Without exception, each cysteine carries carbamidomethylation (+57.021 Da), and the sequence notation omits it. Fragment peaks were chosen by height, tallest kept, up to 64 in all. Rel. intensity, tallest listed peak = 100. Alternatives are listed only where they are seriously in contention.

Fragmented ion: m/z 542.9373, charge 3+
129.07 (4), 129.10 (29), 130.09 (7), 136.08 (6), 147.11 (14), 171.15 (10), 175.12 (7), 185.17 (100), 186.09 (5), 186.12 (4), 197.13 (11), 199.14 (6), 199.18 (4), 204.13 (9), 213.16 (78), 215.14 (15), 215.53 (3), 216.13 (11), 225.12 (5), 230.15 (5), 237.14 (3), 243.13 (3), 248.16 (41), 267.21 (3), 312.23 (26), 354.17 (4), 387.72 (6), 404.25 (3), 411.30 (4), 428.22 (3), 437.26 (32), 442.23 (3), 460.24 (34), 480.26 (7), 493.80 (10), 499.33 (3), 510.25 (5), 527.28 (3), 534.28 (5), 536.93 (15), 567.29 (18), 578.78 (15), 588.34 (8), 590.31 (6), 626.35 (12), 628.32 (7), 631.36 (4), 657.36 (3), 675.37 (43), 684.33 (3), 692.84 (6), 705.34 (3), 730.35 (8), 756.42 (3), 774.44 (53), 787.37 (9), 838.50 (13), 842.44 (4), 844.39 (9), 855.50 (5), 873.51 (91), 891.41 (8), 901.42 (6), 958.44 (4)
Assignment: ELEVHKGEDGESLGK - 90%
Chemical formula: C68H111N19O27; Error: +0.2 ppm; Explained intensity: 18%; Cleavages seen: 10 of 14; Species: Ectocarpus siliculosus; Neutral mass: 1625.790 Da; Order taken from the database: E1-L2, G7-E8, G10-E11, S12-L13
Assignments: y1-H2O at 129.10, y1-NH3 at 130.09, y1 at 147.11, y2-H2O at 186.12, y2 at 204.13, a2 at 215.14, b2-H2O at 225.12, b2 at 243.13, b3-H2O at 354.17, y4 at 404.25, y10++ at 510.25, parent-H2O+++ at 536.93, y11++ at 578.78, y6 at 590.31, y12++ at 628.32, y13-NH3++ at 684.33, y13++ at 692.84, y7 at 705.34, y9 at 891.41
Further peaks fit a co-eluting peptide: VIVVSKPDTK/2 at m/z 543.33, with b2 at 213.16, y2 at 248.16, b3 at 312.23, b4 at 411.30, y4 at 460.24, y5 at 588.34, y6 at 675.37, y7 at 774.44, b8 at 838.50, y8 at 873.51

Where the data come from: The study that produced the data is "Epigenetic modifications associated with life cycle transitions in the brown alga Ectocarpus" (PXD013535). The sample derives from Ectocarpus siliculosus. Recorded for this sample: strain: Ec32; material: histones from isolated nuclei; extract: acid-extracted histones, SDS-PAGE gel band, protease digest. Digestion of the proteins employed trypsin. Instrument: Q Exactive HF-X, HCD.